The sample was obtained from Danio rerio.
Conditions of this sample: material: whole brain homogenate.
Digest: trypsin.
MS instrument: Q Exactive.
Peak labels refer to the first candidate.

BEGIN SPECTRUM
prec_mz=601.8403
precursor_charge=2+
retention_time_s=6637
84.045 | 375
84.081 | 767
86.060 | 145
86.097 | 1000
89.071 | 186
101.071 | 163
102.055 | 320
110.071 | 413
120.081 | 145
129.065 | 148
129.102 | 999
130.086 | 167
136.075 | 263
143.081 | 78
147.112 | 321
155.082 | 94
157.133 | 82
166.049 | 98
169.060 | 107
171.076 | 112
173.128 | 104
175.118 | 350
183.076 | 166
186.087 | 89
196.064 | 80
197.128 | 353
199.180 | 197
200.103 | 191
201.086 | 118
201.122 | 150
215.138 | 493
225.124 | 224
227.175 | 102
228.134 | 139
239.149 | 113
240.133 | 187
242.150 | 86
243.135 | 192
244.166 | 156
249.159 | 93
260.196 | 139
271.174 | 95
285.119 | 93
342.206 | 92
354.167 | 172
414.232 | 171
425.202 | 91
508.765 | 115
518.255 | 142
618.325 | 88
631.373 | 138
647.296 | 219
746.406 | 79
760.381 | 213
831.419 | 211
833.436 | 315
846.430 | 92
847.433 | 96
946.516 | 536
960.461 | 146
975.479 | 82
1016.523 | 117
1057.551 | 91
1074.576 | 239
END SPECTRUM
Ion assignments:
mz,ion
175.118,y1 +R
631.373,y5
746.406,y6 +D
833.436,y7 +S
946.516,y8 +L
1074.576,y9 +Q
271.174,y2-NH3
1057.551,y9-NH3
239.149,b2-H2O
240.133,b2-NH3
84.045,immonium E-H2O
84.081,immonium K-NH3
86.097,immonium L/I
101.071,immonium Q
102.055,immonium E
Likeliest peptide: KQLSDETLLR (confident)
Formula: C51H91N15O18
Calculated mass: 1201.6667 Da
Mass error: -0.5 ppm
Explained intensity: 36%
Bonds covered: 6 of 9
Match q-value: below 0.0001
From protein: Lamin-B1 isoform X1 (lmnb1, A0AC58GIK1)
Organism: Danio rerio
Residues the ladder does not order: E6-L9
Probably mixed in: ELEALENQEK (2+, m/z 601.80): y1 147.112, b2 243.135, y4 518.255, y5 647.296, y6 760.381, y7 831.419, y8 960.461